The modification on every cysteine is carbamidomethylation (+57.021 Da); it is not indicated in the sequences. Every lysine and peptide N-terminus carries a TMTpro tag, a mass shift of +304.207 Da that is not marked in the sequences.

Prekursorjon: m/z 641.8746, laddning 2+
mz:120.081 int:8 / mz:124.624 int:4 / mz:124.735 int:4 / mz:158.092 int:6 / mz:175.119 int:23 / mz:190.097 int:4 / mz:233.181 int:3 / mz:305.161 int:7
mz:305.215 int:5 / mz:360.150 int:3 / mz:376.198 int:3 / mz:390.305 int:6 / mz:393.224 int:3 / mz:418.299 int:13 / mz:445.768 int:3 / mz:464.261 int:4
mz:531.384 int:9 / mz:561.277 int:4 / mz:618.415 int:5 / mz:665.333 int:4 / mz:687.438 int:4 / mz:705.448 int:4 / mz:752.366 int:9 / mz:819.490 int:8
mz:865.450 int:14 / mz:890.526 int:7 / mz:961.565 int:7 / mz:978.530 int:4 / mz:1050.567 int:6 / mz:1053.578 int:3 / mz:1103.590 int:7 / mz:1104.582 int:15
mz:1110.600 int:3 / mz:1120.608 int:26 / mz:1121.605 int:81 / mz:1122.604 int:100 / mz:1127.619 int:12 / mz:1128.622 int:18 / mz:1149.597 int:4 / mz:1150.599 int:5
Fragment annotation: y1 at 175.119, y3 at 393.224, y4 at 464.261, y6 at 665.333, y7 at 752.366, y8 at 865.450, b1 at 418.299, b2 at 531.384, b3 at 618.415, b4 at 705.448, b5 at 819.490, b6 at 890.526, b7 at 961.565, y1-NH3 at 158.092, y2-NH3 at 305.161, y3-NH3 at 376.198, y5-NH3 at 561.277, b4-H2O at 687.438, a1 at 390.305, internal SSNA at 360.150, immonium F at 120.081, tag ion at 305.215
Proposed peptides: {"LISSNAAFR": "99%"}
Chemical formula: C51[13C]7H96N14[15N]2O16 | Matched intensity: 34% | Bond coverage: 8 of 8 | Precursor neutral mass: 1281.735 Da | Stretches of unproven order: none

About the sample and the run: Sample source (organism): Homo sapiens. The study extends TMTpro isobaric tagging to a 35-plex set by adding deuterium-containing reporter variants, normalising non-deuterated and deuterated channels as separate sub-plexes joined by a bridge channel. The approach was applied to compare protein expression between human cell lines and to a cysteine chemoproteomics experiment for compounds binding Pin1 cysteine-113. Sample conditions: material: cells. Enzyme: trypsin. Fragmented using HCD.